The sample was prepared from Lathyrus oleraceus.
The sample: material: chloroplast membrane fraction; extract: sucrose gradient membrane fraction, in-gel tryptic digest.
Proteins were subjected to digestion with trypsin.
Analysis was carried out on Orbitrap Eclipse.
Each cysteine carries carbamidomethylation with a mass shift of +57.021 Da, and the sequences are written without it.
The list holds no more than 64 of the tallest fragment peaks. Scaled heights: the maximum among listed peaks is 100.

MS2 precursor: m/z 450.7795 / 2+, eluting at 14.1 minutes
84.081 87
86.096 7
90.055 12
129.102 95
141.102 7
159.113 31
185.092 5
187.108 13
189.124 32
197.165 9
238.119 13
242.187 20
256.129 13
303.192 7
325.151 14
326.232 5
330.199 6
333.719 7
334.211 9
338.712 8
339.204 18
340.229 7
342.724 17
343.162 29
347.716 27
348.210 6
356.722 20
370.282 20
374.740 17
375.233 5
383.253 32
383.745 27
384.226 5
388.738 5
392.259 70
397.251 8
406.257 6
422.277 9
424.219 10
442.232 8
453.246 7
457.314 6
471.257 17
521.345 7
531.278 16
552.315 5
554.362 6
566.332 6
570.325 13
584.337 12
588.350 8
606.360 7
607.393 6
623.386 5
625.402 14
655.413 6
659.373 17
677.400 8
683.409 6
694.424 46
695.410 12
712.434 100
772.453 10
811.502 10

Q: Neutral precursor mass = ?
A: 899.544 Da, calculated as (m/z − 1.00728) × 2.

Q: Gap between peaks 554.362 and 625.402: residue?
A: The separation is 71.040, consistent with alanine (A) at residue mass 71.037.

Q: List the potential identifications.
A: KLKPSASVA
Probability correct: 99%

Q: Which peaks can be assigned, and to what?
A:
84.081 → K-NH3 immonium
86.096 → L/I immonium
90.055 → y1
189.124 → y2
238.119 → internal-PSA-H2O
242.187 → b2
256.129 → internal-PSA
343.162 → internal-PSAS
347.716 → b7-H2O^2
348.210 → b7-NH3^2
356.722 → b7^2
370.282 → b3
384.226 → internal-KPSA
397.251 → b8-H2O^2
406.257 → b8^2
442.232 → internal-PSASV
531.278 → y6
554.362 → b5
607.393 → b6-H2O
625.402 → b6
659.373 → y7
694.424 → b7-H2O
695.410 → b7-NH3
712.434 → b7
772.453 → y8
811.502 → b8

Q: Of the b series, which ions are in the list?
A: b2, b3, b5, b6, b7 and b8.

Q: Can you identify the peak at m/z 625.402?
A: It is b6 at m/z 625.402: the first 6 residues (KLKPSA), charge 1+.

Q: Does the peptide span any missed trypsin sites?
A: It contains 1, located after K1.